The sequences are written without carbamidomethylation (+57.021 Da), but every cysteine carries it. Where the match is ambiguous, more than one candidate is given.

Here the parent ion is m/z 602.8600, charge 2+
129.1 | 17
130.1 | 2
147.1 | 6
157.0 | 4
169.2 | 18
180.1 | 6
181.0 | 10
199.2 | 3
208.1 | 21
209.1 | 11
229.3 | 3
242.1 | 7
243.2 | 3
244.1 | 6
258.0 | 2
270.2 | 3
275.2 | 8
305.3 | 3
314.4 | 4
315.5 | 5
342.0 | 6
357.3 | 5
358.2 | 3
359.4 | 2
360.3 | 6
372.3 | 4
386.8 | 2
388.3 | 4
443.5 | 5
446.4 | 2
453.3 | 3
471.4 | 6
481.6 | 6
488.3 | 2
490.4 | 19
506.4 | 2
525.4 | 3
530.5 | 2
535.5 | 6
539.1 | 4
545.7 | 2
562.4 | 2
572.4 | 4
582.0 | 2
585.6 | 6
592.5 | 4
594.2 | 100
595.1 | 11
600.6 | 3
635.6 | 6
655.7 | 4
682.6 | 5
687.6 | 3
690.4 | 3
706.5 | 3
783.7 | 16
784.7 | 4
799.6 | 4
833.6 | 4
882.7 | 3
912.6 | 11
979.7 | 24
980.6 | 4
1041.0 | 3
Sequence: QPPVTFFLKK
Chance of being right: 99%
Other possibilities: n/a
Formula: C60H93N13O13
Error: +3.2 ppm
Intensity explained: 55%
Bonds covered: 8 of 9
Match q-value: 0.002
Protein's organism: Methylorubrum extorquens
Observed mass: 1203.705 Da
Order not shown by the fragments: Q1-P2
Fragment annotation: 129.1 -> y1-18, 147.1 -> y1, 208.1 -> b2-18, 275.2 -> y2, 305.3 -> b3-18, 388.3 -> y3, 490.4 -> y8(2+), 506.4 -> b5-17, 535.5 -> y4, 594.2 -> parent-18(2+), 682.6 -> y5, 783.7 -> y6, 784.7 -> y6+i, 799.6 -> b7-18, 882.7 -> y7, 912.6 -> b8-18, 979.7 -> y8, 980.6 -> y8+i

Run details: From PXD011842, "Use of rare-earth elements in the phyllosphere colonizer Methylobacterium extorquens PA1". Species sampled: Methylorubrum extorquens PA1. Conditions of this sample: strain: PA1; material: bacterial cells. The peptides come from proteins digested with trypsin. MS/MS on Orbitrap Fusion, fragmentation by HCD. Fragment masses are of low resolution, good to about 0.5 m/z.